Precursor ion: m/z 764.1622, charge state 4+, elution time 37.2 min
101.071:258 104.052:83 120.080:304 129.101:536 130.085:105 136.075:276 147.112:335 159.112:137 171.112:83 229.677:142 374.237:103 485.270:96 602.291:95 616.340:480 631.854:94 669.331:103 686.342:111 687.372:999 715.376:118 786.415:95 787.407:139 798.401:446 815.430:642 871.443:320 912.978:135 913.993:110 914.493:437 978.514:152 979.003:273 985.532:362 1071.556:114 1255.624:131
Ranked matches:
#1 LKAEQSVDIAAEVAGKVDMIAVQANQQVK (probable, 90%)
Chemical formula: C131H225N37O44S | Calculated mass: 3052.6227 Da | Precursor mass error: -1.0 ppm | Share of listed intensity explained: 69% | Bond coverage: 9 of 28 | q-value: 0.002 | Protein: Uncharacterized protein (VC_0913, Q9KTI9) | Residues: 54-82 | Taxon: Vibrio cholerae
Fragment annotation: y1 147.112, y3 374.237, y5 616.340, y6 687.372, y7 815.430, y8 914.493, y9 985.532, b8 871.443, b18^2 912.978, y1-18 129.101, y1-17 130.085, y4-17 485.270, y7-17 798.401, internal VA 171.112, immonium Q 101.071, immonium M 104.052

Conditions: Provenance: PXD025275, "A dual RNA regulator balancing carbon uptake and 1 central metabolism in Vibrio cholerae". Sample source (organism): Vibrio cholerae O1 biovar El Tor str. N16961. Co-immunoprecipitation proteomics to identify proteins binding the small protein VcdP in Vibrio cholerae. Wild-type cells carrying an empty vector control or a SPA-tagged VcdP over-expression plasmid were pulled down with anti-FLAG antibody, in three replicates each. The sample: material: cell lysate immunoprecipitate; genotype: wild type with empty vector control; treatment: anti-FLAG pull-down; medium: LB; time: mid-log phase. The protease used was trypsin. Data were collected with HCD fragmentation on Q Exactive Plus.